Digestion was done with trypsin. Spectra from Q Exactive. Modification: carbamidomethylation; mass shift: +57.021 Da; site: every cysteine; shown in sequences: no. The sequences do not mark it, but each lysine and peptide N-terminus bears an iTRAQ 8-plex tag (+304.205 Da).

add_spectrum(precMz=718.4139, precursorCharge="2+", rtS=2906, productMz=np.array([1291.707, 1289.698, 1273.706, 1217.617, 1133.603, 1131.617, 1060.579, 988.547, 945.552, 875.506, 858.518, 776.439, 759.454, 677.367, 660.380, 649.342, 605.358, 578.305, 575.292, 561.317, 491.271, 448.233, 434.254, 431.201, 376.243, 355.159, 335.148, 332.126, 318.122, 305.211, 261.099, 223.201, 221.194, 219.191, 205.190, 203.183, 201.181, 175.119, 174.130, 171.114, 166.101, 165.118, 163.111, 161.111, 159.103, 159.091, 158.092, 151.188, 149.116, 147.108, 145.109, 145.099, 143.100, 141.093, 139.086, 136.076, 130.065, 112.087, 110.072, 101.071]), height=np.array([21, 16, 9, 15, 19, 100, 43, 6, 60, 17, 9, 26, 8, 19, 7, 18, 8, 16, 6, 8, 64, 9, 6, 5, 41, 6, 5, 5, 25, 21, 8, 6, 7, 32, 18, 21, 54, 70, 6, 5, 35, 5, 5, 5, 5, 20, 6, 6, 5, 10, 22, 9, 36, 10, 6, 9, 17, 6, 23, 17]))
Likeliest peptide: ADSVVVLLCR (confidence 99%)
Modified residues: only the fixed ones; Calculated monoisotopic mass: 1434.8171 Da; Precursor mass error: -2.7 ppm; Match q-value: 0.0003; Order not fixed by the main ion series: none
Peak identities:
175.119  y1
335.148  y2
448.233  y3
561.317  y4
660.380  y5
759.454  y6
858.518  y7
945.552  y8
1060.579  y9
376.243  b1
491.271  b2
578.305  b3
677.367  b4
776.439  b5
875.506  b6
158.092  y1-NH3
318.122  y2-NH3
431.201  y3-NH3
112.087  immonium R-NH3
305.211  intact tag